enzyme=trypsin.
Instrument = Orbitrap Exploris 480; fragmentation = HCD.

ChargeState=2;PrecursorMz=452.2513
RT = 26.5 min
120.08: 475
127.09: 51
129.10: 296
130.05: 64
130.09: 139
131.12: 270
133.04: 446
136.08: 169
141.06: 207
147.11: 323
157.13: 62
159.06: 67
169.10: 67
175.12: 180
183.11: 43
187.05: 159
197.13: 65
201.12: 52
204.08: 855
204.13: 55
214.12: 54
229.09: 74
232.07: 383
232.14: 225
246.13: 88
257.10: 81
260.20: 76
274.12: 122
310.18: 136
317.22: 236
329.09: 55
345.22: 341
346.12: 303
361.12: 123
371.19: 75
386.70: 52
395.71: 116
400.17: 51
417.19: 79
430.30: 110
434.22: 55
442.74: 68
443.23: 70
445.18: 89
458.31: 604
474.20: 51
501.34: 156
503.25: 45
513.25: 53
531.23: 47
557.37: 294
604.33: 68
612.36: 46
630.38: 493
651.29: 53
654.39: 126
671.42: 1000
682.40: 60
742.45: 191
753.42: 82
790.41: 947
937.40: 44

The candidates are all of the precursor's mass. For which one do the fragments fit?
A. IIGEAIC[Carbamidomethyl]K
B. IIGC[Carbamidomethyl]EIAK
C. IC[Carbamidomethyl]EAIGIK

It is C, IC[Carbamidomethyl]EAIGIK.

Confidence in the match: 0.99
Peak annotations: {"y7": 790.41, "y6": 630.38, "imm C(cam)": 133.04, "y1": 147.11, "y1-H2O": 129.10, "y3": 317.22, "y5": 501.34, "y1-NH3": 130.09, "int. C[Carbamidomethyl]EA": 361.12, "b2": 274.12, "y7++": 395.71, "y4": 430.30, "a2": 246.13, "y2": 260.20, "int. EAIG": 371.19, "y7-H2O++": 386.70, "b4": 474.20, "y6-H2O": 612.36}